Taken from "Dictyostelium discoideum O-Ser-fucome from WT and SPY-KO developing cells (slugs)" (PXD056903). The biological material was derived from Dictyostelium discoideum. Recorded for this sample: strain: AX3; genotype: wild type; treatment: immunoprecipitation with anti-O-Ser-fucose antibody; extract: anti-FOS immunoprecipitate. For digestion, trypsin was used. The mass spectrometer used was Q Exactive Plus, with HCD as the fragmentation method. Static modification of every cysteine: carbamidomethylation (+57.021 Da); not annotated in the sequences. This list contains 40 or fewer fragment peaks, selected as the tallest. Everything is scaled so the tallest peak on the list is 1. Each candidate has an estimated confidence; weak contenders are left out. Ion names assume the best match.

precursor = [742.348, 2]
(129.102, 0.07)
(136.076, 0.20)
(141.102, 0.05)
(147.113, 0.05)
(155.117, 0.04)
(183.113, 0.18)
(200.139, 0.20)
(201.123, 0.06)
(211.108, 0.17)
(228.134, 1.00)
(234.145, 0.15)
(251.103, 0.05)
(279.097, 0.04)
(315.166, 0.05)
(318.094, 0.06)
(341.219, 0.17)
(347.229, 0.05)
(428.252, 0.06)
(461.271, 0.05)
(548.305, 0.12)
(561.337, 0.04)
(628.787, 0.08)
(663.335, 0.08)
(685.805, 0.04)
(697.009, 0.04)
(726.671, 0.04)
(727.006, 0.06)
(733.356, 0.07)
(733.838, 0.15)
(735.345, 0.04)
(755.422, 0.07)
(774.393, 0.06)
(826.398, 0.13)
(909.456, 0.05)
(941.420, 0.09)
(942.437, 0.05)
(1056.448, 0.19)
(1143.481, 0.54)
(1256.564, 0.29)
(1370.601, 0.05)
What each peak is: [(147.11, "y1 +K"), (234.15, "y2 +S"), (347.23, "y3 +L"), (461.27, "y4 +N"), (548.31, "y5 +S"), (663.34, "y6 +D"), (826.40, "y7 +Y"), (941.42, "y8 +D"), (1056.45, "y9 +D"), (1143.48, "y10 +S"), (1256.56, "y11 +I"), (628.79, "y11^2+"), (1370.60, "y12 +N"), (685.81, "y12^2+"), (228.13, "b2 +IN"), (341.22, "b3 +I"), (428.25, "b4 +S"), (129.10, "y1-H2O"), (211.11, "b2-NH3"), (200.14, "a2"), (733.84, "precursor-NH3^2+"), (183.11, "internal IS-H2O"), (201.12, "internal IS"), (251.10, "internal DY-CO"), (279.10, "internal DY"), (315.17, "internal NIS"), (318.09, "internal SDD"), (136.08, "immonium Y")]
Candidate peptides:
1) INISDDYDSNLSK (99%)
Modified residues: none; Molecular formula: C62H98N16O26; Intensity explained: 88%; Cleavages seen: 12 of 12; Order taken from the database: none